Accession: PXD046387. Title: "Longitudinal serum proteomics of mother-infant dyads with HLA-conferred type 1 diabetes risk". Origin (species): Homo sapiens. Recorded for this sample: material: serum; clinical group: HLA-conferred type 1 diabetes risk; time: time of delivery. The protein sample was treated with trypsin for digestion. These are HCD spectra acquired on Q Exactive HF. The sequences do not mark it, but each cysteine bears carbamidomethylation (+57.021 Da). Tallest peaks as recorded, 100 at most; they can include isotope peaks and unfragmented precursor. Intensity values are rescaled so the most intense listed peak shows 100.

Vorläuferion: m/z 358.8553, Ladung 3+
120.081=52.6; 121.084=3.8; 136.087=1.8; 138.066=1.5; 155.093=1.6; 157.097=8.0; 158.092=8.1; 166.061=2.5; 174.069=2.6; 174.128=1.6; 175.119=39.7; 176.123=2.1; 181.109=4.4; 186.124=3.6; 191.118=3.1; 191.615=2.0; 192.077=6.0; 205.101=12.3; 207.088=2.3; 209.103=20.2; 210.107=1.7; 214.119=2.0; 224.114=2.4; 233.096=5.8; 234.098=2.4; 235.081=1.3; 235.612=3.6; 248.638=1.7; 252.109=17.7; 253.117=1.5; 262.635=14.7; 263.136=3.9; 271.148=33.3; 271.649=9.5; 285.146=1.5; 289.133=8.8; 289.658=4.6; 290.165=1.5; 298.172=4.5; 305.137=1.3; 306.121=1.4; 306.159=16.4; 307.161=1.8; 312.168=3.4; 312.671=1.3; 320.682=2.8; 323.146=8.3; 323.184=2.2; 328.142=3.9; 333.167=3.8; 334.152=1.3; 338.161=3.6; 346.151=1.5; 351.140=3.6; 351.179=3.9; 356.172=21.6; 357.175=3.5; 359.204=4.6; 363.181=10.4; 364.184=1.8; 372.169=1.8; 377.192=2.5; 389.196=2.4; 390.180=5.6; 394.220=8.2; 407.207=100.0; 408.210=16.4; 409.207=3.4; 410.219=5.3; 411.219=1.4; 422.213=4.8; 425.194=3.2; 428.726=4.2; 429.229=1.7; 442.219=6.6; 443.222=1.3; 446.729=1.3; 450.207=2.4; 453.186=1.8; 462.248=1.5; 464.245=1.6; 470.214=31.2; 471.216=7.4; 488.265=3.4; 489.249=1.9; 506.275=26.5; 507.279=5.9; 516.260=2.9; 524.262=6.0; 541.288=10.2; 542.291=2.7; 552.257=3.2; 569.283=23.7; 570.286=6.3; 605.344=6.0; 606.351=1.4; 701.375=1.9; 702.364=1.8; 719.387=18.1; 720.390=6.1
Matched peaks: [(120.081, "imm. F"), (121.084, "imm. F M+1"), (158.092, "y1-NH3"), (175.119, "y1"), (176.123, "y1 M+1"), (181.109, "internal AH-CO"), (186.124, "internal NV-CO"), (191.118, "a2"), (205.101, "internal TM-CO"), (209.103, "internal AH"), (210.107, "internal AH M+1"), (214.119, "internal NV"), (224.114, "internal HN-CO"), (233.096, "internal TM"), (235.612, "b4^2"), (252.109, "internal HN"), (285.146, "b5^2"), (289.133, "y2-NH3"), (306.159, "y2"), (307.161, "y2 M+1"), (323.146, "internal AHN"), (338.161, "b3-H2O"), (351.179, "internal HNV"), (356.172, "b3"), (357.175, "b3 M+1"), (389.196, "y3-H2O"), (390.180, "y3-NH3"), (407.207, "y3"), (408.210, "y3 M+1"), (422.213, "internal AHNV"), (428.726, "y7^2"), (429.229, "y7^2 M+1"), (442.219, "a4"), (443.222, "a4 M+1"), (453.186, "b4-NH3"), (464.245, "y8^2"), (470.214, "b4"), (471.216, "b4 M+1"), (488.265, "y4-H2O"), (489.249, "y4-NH3"), (506.275, "y4"), (507.279, "y4 M+1"), (541.288, "a5"), (542.291, "a5 M+1"), (552.257, "b5-NH3"), (569.283, "b5"), (570.286, "b5 M+1"), (605.344, "y5"), (606.351, "y5 M+1"), (701.375, "y6-H2O"), (702.364, "y6-NH3"), (719.387, "y6"), (720.390, "y6 M+1")]
Possible sequences:
1) FAHNVVTMR: 0.99
Modified residues: none
Formula: C47H75N15O12S
Monoisotopic mass: 1073.5440 Da
Precursor error: +0.0 ppm
Intensity explained: 74%
Cleavages seen: 8 of 8
Taxon: Homo sapiens
Precursor neutral mass: 1073.544 Da
Order taken from the database: none